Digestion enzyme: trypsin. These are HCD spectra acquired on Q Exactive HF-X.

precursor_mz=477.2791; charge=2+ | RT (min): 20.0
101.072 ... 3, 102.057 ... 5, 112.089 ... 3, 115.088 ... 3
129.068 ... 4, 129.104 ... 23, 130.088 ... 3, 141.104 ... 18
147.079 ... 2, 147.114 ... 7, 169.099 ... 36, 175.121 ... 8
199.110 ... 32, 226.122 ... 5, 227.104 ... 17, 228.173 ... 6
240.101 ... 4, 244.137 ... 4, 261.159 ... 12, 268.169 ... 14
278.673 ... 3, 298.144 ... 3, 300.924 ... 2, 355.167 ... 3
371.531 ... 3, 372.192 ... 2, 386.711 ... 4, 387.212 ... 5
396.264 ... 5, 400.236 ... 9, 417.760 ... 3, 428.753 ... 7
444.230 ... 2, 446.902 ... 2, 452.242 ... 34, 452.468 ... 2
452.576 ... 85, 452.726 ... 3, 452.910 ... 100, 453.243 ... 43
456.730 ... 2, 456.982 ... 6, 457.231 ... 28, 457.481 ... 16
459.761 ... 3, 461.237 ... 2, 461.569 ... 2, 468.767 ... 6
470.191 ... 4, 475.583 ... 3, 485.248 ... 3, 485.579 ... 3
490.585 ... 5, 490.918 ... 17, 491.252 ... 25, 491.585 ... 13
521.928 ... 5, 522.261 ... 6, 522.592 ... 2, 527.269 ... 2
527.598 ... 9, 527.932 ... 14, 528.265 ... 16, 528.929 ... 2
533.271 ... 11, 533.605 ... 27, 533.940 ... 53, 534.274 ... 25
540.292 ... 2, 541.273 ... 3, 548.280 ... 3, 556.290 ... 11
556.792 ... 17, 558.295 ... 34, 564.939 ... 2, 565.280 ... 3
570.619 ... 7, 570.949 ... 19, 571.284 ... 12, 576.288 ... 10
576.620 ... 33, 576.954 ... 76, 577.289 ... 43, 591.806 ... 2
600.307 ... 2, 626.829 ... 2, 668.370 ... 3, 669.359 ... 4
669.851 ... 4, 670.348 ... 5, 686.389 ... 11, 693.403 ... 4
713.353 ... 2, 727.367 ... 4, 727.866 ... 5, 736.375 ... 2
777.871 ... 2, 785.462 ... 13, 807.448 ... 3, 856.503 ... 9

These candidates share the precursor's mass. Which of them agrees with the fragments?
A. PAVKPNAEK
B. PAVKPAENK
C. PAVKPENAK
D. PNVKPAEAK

B = PAVKPAENK.

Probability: 0.99
Ions assigned: 169.099 -> b2, 558.295 -> y5, 129.104 -> y1-H2O, 141.104 -> a2, 268.169 -> b3, 785.462 -> y7, 261.159 -> y2, 686.389 -> y6, 856.503 -> y8, 428.753 -> y8++, 147.114 -> y1, 468.767 -> precursor-NH3++, 396.264 -> b4, 102.057 -> imm E, 693.403 -> b7, 669.359 -> y6-NH3, 541.273 -> y5-NH3, 130.088 -> y1-NH3, 807.448 -> b8, 461.237 -> y4, 372.192 -> y3-H2O